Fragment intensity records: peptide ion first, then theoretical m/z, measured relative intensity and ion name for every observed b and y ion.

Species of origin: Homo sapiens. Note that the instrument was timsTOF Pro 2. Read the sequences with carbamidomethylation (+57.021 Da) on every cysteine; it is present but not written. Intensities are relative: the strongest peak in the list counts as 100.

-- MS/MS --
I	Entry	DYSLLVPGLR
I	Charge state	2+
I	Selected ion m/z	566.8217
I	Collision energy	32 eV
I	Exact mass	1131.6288
# m/e|abundance [%]|Annotation
279.098|77|b2
366.130|63|b3
442.277|56|y4
541.346|100|y5
654.430|78|y6
767.514|81|y7

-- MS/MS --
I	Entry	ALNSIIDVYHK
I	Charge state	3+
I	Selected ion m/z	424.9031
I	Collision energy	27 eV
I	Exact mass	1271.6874
# m/e|abundance [%]|Annotation
447.235|74|y3
546.303|87|y4
661.330|78|y5
774.414|100|y6
887.499|41|y7
974.531|49|y8

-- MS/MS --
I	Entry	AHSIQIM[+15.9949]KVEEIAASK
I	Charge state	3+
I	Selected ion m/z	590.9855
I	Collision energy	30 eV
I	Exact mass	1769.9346
# m/e|abundance [%]|Annotation
376.219|61|y4
399.202|100|b7++
409.219|40|b4
487.779|83|y9++
512.784|30|b9++
537.278|48|b5
561.297|75|y10++
577.305|67|b10++
618.346|55|y6
641.827|83|b11++
650.362|60|b6
681.869|33|y12++
698.369|52|b12++
738.411|65|y13++
747.388|27|y7
781.927|81|y14++
797.397|26|b7
846.457|52|y8
925.492|30|b8
974.552|26|y9
1024.561|28|b9
1121.587|54|y10

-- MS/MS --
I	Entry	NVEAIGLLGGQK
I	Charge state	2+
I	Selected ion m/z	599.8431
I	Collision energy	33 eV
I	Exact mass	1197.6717
# m/e|abundance [%]|Annotation
343.161|33|b3
414.198|49|b4
502.298|49|y5
584.304|32|b6
615.382|100|y6
672.404|44|y7
856.525|63|y9
1052.573|38|b11

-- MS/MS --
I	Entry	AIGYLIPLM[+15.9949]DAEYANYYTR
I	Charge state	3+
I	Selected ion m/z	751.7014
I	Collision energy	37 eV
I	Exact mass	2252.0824
# m/e|abundance [%]|Annotation
242.150|39|b3
394.190|51|y6++
405.213|100|b4
439.230|52|y3
475.722|35|y7++
518.297|62|b5
602.293|34|y4
631.381|40|b6
716.336|91|y5
728.434|49|b7
763.335|50|y12++
787.373|36|y6
811.861|65|y13++
841.518|38|b8
868.403|69|y14++
950.437|40|y7
1034.988|62|y17++
1079.479|45|y8
1265.543|47|y10
1412.579|27|y11